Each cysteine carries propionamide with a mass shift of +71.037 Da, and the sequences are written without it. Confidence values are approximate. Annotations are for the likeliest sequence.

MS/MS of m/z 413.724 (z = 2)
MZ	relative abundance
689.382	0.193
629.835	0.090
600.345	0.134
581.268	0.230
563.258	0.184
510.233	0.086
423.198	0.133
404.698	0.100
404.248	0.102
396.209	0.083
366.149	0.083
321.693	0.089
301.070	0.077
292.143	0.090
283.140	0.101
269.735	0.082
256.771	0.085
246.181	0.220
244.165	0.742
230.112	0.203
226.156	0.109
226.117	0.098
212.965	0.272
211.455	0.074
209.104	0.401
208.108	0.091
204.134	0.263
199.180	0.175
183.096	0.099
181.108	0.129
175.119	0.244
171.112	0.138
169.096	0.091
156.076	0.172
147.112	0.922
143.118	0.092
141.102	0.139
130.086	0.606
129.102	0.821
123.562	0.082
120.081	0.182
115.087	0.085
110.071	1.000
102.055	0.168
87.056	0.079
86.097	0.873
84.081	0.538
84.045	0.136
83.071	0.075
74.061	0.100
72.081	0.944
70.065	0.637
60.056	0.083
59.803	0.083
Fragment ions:
147.112 y1
246.181 y2
404.248 y4
689.382 y7
209.104 b2
423.198 b4
510.233 b5
581.268 b6
129.102 y1-18
130.086 y1-17
563.258 b6-18
181.108 a2
143.118 int. AV-28
171.112 int. AV
72.081 immonium V
84.081 immonium K-17
110.071 immonium H
Candidate peptides:
1. HAVDSAVK (prob. 99%)
PTMs: none; Monoisotopic mass: 825.4345 Da; Share of listed intensity explained: 51%; Backbone bonds with an ion: 6 of 7; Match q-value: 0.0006; Species: Bos taurus; Precursor neutral mass: 825.433 Da

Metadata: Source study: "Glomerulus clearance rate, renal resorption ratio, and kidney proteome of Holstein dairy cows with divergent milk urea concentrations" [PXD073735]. The sample originates from Bos taurus. Sample conditions: strain: German Holstein; material: kidney cortex and medulla; medium: total mixed ration, 15% crude protein. Protease for the digest: trypsin. Tandem mass spectra were obtained on Q Exactive HF.